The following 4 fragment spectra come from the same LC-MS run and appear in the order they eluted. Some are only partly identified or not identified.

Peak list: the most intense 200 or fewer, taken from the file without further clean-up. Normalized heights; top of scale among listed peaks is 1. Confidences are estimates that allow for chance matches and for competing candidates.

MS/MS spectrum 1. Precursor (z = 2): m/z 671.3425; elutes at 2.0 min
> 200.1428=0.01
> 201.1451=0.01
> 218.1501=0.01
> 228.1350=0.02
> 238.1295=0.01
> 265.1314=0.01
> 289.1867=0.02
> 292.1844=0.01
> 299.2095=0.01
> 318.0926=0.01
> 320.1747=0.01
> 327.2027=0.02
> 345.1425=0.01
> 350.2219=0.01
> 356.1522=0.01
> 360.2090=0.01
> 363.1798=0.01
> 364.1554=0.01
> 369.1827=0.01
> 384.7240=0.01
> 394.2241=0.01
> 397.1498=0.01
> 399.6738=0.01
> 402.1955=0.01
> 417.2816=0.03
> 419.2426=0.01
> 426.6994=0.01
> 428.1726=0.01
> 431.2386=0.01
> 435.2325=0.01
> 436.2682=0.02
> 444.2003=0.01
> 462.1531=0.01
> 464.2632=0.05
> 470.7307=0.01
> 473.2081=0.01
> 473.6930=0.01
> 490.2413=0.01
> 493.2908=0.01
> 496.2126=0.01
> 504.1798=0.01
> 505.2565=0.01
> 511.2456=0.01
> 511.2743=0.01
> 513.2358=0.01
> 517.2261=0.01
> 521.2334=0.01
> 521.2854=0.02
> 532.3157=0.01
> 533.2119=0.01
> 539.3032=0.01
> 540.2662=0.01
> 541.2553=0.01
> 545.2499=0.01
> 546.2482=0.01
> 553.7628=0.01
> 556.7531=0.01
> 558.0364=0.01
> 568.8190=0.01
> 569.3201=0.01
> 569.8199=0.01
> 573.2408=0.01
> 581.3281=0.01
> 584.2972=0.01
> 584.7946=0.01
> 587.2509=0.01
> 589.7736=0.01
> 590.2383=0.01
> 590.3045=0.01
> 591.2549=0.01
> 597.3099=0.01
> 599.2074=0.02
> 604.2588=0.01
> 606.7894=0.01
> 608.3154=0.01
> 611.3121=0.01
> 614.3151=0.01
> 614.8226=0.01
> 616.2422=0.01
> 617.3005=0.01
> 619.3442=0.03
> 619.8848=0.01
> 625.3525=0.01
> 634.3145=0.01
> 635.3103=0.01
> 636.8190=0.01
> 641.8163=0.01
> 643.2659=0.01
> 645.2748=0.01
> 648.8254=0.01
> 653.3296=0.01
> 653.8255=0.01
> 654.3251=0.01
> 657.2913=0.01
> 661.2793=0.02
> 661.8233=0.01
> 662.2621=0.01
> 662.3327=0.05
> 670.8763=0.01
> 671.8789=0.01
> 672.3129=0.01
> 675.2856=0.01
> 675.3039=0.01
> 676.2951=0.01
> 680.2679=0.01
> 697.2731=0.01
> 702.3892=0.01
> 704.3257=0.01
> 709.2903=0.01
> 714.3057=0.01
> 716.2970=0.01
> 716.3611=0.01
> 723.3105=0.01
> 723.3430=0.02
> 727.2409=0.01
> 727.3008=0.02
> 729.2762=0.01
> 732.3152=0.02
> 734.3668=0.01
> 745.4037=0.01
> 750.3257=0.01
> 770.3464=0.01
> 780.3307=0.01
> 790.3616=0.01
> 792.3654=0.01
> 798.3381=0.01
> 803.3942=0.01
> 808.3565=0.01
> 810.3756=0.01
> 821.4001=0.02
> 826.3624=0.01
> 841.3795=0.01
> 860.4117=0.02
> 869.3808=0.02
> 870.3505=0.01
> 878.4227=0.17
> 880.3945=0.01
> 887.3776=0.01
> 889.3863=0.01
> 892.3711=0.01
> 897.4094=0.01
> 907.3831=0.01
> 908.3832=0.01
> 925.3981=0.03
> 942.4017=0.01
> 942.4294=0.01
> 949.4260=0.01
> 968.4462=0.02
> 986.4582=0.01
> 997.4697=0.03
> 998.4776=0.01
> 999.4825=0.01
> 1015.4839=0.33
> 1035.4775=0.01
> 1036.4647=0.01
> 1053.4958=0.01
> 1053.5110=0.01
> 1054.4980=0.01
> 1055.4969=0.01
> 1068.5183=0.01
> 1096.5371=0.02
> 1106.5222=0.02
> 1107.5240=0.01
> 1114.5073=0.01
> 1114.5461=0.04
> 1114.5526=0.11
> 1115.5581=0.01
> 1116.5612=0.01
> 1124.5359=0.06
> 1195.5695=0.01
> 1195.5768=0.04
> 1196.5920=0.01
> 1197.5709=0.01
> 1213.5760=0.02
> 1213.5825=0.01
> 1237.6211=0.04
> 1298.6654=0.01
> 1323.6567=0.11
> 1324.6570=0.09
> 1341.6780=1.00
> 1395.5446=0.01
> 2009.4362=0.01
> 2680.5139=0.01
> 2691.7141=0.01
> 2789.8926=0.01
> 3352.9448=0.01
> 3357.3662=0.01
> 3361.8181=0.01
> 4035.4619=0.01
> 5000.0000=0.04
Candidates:
* NIVHGSDSDKAAK	0.99
Fragment ions: a2 (200.1428); y2 (218.1501); b2 (228.1350); y3 (289.1867); a3 (299.2095); internal DSD (318.0926); b3 (327.2027); internal IVH (350.2219); internal HGSD (397.1498); y8-H2O++ (402.1955); y4 (417.2816); a4 (436.2682); b4 (464.2632); a5 (493.2908); b5 (521.2854); y5 (532.3157); b11-H2O++ (553.7628); b12-NH3++ (589.7736); b6-H2O (590.3045); b6 (608.3154); y12++ (614.3151); y12++ isotope (614.8226); y6 (619.3442); precursor-H2O++ (662.3327); y7-H2O (716.3611); b7 (723.3430); y7 (734.3668); b8-H2O (792.3654); y8-H2O (803.3942); b8 (810.3756); y8 (821.4001); y9-H2O (860.4117); y9 (878.4227); a9 (897.4094); b9-H2O (907.3831); b9-H2O isotope (908.3832); b9 (925.3981); y10-H2O (997.4697); y10-H2O isotope (998.4776); y10-H2O 2nd isotope (999.4825); y10 (1015.4839); b10-H2O (1035.4775); b10-NH3 (1036.4647); b10 (1053.4958); b10 isotope (1054.4980); b10 2nd isotope (1055.4969); y11-H2O (1096.5371); b11-H2O (1106.5222); b11-H2O isotope (1107.5240); y11 (1114.5461); y11 isotope (1115.5581); y11 2nd isotope (1116.5612); b11 (1124.5359); b12 (1195.5768); precursor (1341.6780)

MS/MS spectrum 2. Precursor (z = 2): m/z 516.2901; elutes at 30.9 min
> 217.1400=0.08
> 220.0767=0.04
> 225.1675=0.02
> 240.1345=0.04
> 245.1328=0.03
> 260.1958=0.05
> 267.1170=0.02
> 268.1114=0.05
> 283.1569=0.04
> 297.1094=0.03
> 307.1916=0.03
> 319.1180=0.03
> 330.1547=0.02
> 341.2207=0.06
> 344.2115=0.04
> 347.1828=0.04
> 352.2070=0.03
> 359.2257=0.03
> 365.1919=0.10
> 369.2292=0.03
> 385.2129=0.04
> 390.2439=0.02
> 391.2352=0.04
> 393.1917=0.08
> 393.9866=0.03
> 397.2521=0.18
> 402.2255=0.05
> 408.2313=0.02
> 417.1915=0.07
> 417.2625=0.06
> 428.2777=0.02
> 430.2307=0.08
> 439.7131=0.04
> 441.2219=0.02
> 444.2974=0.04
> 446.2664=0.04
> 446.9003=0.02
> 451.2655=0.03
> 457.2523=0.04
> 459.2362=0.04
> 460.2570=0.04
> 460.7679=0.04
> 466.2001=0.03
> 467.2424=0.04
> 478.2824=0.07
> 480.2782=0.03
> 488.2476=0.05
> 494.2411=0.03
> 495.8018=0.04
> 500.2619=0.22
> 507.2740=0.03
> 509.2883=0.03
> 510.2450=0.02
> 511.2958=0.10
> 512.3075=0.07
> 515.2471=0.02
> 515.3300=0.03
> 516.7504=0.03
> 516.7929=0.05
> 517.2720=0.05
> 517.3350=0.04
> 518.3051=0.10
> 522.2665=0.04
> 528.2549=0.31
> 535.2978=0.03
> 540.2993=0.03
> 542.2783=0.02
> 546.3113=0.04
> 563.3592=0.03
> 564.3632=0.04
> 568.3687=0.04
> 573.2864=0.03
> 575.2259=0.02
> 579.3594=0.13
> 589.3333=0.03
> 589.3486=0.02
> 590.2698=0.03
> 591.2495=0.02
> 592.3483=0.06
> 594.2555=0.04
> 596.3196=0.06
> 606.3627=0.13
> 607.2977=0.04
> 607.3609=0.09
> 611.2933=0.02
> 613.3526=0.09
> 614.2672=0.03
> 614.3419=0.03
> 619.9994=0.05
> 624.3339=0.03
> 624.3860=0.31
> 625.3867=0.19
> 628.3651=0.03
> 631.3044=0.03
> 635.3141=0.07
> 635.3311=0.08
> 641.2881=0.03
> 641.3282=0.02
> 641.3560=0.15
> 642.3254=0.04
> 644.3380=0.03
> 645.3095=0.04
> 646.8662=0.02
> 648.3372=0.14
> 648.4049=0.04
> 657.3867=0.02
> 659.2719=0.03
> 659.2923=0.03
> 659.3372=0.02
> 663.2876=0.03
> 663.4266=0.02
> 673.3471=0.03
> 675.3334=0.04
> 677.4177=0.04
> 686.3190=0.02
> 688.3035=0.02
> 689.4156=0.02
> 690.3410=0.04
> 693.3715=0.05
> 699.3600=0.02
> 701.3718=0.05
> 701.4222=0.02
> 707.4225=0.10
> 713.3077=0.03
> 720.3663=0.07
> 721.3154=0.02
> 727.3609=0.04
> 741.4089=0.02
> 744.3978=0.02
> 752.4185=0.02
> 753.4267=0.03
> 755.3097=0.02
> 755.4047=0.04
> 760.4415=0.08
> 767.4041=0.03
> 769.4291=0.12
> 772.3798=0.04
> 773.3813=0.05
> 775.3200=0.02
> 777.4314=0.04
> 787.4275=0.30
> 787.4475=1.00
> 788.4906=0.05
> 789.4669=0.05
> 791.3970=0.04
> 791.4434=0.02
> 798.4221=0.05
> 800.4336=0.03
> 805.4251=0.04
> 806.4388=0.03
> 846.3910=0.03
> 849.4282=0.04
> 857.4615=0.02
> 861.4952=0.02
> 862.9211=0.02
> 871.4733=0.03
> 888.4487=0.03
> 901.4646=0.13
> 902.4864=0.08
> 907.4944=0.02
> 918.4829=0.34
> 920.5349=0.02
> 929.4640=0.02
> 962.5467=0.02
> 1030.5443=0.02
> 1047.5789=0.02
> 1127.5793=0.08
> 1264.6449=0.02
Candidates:
* LMYLNHLK	0.99
Fragment ions: a2 (217.1400); b2 (245.1328); y2 (260.1958); internal LNH (365.1919); y3 (397.2521); precursor-H2O++ (507.2740); y4 (511.2958); internal YLNH (528.2549); y5 (624.3860); y5 isotope (625.3867); b5 (635.3141); b6 (772.3798); y6 (787.4475); y7-NH3 (901.4646); y7 (918.4829)

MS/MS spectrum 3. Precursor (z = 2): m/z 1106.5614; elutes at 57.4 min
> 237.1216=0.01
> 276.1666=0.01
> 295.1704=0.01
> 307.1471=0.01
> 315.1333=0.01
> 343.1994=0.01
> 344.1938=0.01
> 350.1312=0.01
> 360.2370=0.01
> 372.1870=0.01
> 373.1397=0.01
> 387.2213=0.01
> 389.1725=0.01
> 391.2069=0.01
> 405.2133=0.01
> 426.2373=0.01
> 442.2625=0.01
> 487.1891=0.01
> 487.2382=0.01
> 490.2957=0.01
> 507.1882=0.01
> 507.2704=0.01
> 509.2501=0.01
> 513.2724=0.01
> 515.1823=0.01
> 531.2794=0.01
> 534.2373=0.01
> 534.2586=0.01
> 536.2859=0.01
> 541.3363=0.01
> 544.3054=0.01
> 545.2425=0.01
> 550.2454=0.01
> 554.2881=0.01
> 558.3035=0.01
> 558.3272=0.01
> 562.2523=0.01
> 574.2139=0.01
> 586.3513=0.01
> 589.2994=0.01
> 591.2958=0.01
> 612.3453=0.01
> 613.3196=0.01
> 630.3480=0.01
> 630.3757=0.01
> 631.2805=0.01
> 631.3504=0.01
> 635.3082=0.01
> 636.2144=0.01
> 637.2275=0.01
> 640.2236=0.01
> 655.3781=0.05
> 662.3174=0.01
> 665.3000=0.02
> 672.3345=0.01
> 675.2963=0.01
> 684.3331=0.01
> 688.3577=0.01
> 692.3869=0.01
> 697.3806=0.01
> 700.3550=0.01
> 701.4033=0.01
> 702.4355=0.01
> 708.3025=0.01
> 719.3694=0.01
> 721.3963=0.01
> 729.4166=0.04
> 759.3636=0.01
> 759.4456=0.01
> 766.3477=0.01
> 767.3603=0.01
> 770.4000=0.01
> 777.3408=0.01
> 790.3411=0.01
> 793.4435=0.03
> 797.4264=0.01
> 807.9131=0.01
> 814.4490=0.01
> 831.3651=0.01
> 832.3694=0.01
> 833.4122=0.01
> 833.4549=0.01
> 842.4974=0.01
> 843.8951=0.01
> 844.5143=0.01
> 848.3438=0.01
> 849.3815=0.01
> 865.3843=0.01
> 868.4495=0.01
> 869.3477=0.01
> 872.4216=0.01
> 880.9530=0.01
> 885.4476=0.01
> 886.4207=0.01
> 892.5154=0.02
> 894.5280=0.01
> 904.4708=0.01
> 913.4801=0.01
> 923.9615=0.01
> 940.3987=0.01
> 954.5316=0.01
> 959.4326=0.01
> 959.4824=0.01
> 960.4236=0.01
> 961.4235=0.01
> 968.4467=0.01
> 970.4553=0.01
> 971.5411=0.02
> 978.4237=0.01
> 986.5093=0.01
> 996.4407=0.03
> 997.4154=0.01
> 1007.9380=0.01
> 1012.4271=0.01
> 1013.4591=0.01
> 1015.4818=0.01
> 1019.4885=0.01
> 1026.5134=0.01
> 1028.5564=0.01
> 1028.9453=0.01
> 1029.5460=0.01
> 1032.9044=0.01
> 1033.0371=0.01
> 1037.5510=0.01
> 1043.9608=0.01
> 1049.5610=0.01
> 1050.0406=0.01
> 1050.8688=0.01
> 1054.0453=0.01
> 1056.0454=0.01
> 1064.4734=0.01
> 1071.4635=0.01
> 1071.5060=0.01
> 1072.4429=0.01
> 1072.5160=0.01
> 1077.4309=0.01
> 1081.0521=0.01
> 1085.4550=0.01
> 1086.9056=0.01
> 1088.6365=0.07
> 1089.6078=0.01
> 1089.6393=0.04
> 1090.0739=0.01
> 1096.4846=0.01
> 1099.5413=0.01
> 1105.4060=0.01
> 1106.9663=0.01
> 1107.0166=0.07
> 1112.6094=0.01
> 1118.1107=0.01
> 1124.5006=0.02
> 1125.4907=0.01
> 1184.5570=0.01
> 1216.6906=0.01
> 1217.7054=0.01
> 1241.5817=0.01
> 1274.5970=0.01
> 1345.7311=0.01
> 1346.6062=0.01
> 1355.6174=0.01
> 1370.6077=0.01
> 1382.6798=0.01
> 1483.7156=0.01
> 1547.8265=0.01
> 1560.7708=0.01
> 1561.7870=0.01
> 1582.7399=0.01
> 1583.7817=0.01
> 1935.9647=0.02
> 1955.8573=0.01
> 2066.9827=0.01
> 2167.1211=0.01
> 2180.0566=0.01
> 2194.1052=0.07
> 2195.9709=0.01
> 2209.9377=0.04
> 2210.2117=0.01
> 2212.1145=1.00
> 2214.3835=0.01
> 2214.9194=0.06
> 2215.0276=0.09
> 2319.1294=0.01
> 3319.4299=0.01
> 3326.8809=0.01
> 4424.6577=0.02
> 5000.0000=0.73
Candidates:
* DKSTVVVIEGPQFSTYAENK	0.60
* something unlisted	0.40
Fragment ions: y3-H2O (372.1870); b5-H2O (513.2724); b5 (531.2794); b6-H2O (612.3453); b6-NH3 (613.3196); b6 (630.3480); b7 (729.4166); b8 (842.4974); b9-NH3 (954.5316); y8 (959.4326); b9 (971.5411); b10 (1028.5564); y10 (1184.5570); y11 (1241.5817); y12 (1370.6077); y13 (1483.7156); precursor (2212.1145)

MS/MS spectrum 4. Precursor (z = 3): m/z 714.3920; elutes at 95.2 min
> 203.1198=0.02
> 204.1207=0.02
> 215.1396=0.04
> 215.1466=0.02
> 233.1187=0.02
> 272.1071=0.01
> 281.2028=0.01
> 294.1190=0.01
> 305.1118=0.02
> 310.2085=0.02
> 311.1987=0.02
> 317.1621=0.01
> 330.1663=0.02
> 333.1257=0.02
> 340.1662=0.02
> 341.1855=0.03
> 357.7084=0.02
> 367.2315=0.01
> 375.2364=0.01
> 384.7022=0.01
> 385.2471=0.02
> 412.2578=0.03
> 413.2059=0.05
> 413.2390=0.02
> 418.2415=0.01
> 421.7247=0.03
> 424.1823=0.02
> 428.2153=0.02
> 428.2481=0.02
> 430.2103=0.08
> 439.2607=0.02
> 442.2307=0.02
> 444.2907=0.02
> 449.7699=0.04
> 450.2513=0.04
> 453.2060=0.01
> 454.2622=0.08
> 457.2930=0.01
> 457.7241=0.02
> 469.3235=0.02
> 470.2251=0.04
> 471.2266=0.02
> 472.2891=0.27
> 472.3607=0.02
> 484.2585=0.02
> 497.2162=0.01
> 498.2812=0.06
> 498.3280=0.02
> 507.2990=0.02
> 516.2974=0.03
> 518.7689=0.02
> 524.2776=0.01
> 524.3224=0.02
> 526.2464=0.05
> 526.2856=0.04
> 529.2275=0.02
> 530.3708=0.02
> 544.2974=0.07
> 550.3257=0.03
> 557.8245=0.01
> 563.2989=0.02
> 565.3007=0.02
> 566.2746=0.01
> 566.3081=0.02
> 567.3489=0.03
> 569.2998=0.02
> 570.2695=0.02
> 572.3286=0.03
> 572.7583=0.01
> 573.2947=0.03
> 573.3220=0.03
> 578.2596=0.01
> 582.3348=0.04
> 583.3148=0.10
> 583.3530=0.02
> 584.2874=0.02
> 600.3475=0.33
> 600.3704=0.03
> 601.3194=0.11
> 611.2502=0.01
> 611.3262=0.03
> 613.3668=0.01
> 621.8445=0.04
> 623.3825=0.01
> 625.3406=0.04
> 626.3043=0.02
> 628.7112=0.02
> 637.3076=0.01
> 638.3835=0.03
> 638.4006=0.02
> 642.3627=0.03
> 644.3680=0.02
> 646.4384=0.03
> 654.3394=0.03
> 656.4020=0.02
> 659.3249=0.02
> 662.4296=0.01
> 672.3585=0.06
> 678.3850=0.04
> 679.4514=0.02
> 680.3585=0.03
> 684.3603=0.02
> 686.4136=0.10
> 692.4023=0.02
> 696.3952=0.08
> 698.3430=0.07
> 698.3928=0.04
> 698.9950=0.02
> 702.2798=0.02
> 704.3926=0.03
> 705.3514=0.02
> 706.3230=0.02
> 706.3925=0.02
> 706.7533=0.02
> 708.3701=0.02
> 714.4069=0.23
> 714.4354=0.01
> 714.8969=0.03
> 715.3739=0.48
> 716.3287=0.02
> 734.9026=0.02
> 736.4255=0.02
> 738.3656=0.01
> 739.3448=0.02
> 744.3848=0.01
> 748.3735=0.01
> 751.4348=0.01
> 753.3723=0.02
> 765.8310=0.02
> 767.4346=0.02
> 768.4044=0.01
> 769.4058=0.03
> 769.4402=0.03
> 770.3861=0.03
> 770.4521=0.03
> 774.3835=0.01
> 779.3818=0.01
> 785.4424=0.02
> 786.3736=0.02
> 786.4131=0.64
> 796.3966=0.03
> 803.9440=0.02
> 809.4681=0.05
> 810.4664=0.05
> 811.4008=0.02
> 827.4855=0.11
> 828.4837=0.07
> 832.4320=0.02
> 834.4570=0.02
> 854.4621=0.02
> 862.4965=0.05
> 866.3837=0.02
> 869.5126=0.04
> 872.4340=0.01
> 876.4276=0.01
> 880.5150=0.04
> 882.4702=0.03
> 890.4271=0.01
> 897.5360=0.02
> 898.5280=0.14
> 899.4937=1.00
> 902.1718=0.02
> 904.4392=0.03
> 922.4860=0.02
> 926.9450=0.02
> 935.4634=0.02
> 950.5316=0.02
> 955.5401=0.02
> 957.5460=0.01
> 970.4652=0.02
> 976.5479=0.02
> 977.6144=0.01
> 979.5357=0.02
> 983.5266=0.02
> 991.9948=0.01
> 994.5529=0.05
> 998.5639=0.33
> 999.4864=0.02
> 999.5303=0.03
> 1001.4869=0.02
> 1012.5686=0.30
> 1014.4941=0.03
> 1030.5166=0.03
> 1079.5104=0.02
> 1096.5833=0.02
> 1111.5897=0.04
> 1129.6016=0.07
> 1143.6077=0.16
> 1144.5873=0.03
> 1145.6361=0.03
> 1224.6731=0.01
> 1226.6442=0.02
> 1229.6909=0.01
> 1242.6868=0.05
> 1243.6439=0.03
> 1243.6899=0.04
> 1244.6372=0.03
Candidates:
* IESTLGLLANMVLADQPTVR	0.99
Fragment ions: a2 (215.1396); b3 (330.1663); y3 (375.2364); y7-H2O++ (384.7022); internal TLGL (385.2471); internal LLAN (412.2578); b4-H2O (413.2059); internal LADQ (428.2153); internal LANM (430.2103); y8++ (450.2513); y4 (472.2891); b5-H2O (526.2856); b5 (544.2974); y10++ (565.3007); a6 (573.3220); y5-H2O (582.3348); b6-H2O (583.3148); y5 (600.3475); b6 (601.3194); b7-H2O (696.3952); y6-NH3 (698.3430); y7-H2O (768.4044); y7 (786.4131); b8-H2O (809.4681); b8-H2O isotope (810.4664); b8 (827.4855); b8 isotope (828.4837); b9-H2O (880.5150); y8-NH3 (882.4702); b9 (898.5280); y8 (899.4937); b10-H2O (994.5529); y9 (998.5639); b10 (1012.5686); y10-H2O (1111.5897); y10 (1129.6016); b11 (1143.6077); b12-H2O (1224.6731); b12 (1242.6868); y11 (1243.6439); b12 isotope (1243.6899); y11 isotope (1244.6372)

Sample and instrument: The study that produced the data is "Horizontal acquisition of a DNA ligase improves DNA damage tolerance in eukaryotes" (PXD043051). Sampled organism(s): Adineta vaga. The sample: material: whole animal soluble protein extract. The protease used was trypsin. Instrument: timsTOF Pro.